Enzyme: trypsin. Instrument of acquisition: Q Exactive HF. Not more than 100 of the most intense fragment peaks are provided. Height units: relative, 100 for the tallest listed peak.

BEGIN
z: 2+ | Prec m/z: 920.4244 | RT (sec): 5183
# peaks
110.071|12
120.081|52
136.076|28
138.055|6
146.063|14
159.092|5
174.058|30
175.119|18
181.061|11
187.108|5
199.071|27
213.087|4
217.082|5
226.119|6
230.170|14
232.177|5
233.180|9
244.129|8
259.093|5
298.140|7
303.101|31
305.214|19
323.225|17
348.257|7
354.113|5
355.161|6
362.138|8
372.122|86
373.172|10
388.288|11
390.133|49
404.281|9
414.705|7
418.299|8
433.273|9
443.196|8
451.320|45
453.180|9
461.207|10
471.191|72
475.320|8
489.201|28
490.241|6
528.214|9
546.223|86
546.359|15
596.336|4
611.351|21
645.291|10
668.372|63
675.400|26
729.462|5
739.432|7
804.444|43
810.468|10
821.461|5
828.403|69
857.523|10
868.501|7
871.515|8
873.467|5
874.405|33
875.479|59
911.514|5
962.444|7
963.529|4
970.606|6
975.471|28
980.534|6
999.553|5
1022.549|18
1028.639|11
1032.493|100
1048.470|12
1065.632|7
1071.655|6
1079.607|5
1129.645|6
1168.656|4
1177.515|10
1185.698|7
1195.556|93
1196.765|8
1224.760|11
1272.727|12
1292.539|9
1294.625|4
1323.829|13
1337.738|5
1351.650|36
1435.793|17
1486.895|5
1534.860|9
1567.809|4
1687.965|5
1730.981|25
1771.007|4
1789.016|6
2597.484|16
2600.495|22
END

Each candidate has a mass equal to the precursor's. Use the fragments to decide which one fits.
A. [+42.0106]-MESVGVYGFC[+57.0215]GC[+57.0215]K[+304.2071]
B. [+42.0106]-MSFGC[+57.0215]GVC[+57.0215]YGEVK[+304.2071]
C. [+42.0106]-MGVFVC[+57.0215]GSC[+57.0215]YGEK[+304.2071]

The peptide is [+42.0106]-MESVGVYGFC[+57.0215]GC[+57.0215]K[+304.2071] (A). Matched b and y ions per candidate: 15 for A, 2 for B and 2 for C.

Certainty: 99%
Marked peaks: 451.320 = y1, 611.351 = y2, 668.372 = y3, 828.403 = y4, 975.471 = y5, 1032.493 = y6, 1195.556 = y7, 1294.625 = y8, 1351.650 = y9, 174.058 = b1, 303.101 = b2, 390.133 = b3, 489.201 = b4, 546.223 = b5, 645.291 = b6, 372.122 = b3-H2O, 471.191 = b4-H2O, 528.214 = b5-H2O, 146.063 = a1, 362.138 = a3, 461.207 = a4, 187.108 = int SV, 199.071 = int ES-H2O, 217.082 = int ES, 226.119 = int SVG-H2O, 244.129 = int SVG, 373.172 = int ESVG, 120.081 = immonium F, 136.076 = immonium Y, 305.214 = tag ion